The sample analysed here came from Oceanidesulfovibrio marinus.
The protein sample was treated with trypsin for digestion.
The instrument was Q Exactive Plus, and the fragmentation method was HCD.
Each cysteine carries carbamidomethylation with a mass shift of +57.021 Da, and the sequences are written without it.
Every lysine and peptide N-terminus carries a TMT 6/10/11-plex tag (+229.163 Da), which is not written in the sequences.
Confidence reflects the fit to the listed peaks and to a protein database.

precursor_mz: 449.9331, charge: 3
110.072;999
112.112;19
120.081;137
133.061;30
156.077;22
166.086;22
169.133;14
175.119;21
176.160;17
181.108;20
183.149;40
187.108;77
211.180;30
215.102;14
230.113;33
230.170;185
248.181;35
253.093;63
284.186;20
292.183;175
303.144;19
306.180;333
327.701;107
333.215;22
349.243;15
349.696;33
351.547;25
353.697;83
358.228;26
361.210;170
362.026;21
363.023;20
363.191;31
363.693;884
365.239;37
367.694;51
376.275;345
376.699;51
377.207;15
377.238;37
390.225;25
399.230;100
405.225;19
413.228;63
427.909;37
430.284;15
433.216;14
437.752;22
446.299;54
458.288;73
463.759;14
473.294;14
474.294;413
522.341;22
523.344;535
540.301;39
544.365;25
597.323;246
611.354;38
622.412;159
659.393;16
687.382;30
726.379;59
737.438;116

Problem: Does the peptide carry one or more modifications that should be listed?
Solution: None to report.

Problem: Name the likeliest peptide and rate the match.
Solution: MIHDVFK
ID confidence: 0.99
Competing matches: nothing close

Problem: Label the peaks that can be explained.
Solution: 376.28 [y1 +K]; 523.34 [y2 +F]; 622.41 [y3 +V]; 737.44 [y4 +D]; 437.75 [y5^2 +H]; 361.21 [b1 +M]; 474.29 [b2 +I]; 611.35 [b3 +H]; 306.18 [b3^2]; 726.38 [b4 +D]; 363.69 [b4^2]; 413.23 [b5^2 +V]; 333.22 [a1]; 446.30 [a2]; 187.11 [int(DV-CO)]; 215.10 [int(DV)]; 253.09 [int(HD)]; 110.07 [immonium H]; 120.08 [immonium F]; 230.17 [intact tag]

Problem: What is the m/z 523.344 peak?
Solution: m/z 523.344 is labelled y2, which refers to the last 2 residues (FK), charge 1+.

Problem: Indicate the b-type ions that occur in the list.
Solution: b1, b2, b3, b4 and b5.

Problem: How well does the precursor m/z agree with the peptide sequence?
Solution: The m/z should be 449.9335 in theory, so the error is -0.9 ppm.

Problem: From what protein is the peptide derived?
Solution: histidine kinase (DQK91_09320, A0A6P1ZGG1), residues 210 to 216 (shared; other genes: 1).